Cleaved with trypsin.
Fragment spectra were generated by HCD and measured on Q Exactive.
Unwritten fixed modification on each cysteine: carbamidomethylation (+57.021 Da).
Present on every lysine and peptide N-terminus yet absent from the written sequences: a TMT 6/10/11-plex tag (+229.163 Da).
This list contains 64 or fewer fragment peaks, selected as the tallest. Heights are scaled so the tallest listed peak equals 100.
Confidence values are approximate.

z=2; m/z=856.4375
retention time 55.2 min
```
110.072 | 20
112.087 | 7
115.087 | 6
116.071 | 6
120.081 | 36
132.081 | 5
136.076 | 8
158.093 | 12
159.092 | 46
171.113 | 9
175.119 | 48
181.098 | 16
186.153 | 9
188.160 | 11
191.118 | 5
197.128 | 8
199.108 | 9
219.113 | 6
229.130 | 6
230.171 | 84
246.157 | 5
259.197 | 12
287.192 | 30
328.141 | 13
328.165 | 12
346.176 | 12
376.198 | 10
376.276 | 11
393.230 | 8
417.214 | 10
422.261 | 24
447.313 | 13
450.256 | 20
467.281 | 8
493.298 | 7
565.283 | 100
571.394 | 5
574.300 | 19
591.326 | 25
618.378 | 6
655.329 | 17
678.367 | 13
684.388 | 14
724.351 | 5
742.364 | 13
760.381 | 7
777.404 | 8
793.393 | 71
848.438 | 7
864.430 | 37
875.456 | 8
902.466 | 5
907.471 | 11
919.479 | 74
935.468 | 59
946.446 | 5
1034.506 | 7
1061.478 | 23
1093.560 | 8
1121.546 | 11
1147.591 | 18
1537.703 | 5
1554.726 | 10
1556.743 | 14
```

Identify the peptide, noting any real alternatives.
{"GYDLDAAWPTFAR": "99%"}

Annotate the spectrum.
imm R-NH3 at 112.087, imm F at 120.081, imm Y at 136.076, y1-NH3 at 158.093, imm W at 159.092, int. PT-CO at 171.113, y1 at 175.119, int. PT-H2O at 181.098, int. FA-CO at 191.118, int. PT at 199.108, int. FA at 219.113, y2-NH3 at 229.130, tag ion at 230.171, y2 at 246.157, a1 at 259.197, b1 at 287.192, int. PTF-H2O at 328.165, int. PTF at 346.176, y3-NH3 at 376.198, int. PTFA at 417.214, a2 at 422.261, b2 at 450.256, b3 at 565.283, y10^2+ at 574.300, y5 at 591.326, b4 at 678.367, y6-NH3 at 760.381, y6 at 777.404, b5 at 793.393, y7 at 848.438, b6 at 864.430, a7 at 907.471, y8 at 919.479, b7 at 935.468, y9 at 1034.506, a8 at 1093.560, b8 at 1121.546, y10 at 1147.591

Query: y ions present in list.
y1, y2, y5, y6, y7, y8, y9 and y10.